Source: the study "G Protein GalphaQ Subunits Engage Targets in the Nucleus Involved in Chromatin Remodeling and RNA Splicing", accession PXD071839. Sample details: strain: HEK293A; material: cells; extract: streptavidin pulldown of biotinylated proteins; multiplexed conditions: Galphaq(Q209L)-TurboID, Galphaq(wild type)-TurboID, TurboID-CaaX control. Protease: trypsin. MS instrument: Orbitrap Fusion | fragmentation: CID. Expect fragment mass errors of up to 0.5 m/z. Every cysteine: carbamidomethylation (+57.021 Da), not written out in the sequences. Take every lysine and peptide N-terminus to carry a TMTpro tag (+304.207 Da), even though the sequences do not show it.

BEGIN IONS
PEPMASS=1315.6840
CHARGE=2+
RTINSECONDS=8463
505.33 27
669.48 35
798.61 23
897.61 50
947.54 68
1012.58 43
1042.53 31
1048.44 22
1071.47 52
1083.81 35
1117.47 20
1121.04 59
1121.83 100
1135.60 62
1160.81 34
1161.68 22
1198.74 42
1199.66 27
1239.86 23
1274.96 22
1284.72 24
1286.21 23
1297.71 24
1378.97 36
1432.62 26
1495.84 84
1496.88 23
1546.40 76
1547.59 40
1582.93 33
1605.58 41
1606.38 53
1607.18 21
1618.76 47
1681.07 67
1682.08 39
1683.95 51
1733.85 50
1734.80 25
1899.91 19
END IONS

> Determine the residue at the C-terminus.
Lysine (K)

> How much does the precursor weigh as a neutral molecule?
Using (m/z − 1.00728) × 2, the mass is 2629.353 Da.

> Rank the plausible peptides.
EAPETDTSPSLWDVEFAK
Confidence in the match: almost certain

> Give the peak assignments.
505.33 (b2), 669.48 (y3), 798.61 (y4), 897.61 (y5), 947.54 (b6), 1012.58 (y6), 1048.44 (b7), 1117.47 (b8-H2O), 1135.60 (b8), 1198.74 (y7), 1199.66 (y7+i), 1432.62 (b11), 1495.84 (y10), 1496.88 (y10+i), 1582.93 (y11), 1618.76 (b12), 1683.95 (y12), 1733.85 (b13), 1734.80 (b13+i), 1899.91 (y14)

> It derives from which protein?
Small ribosomal subunit protein mS31 (MRPS31, Q92665), residues 267 to 284.

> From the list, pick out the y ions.
y3, y4, y5, y6, y7, y10, y11, y12 and y14.

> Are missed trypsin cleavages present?
No site was missed.

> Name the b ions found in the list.
b2, b6, b7, b8, b11, b12 and b13.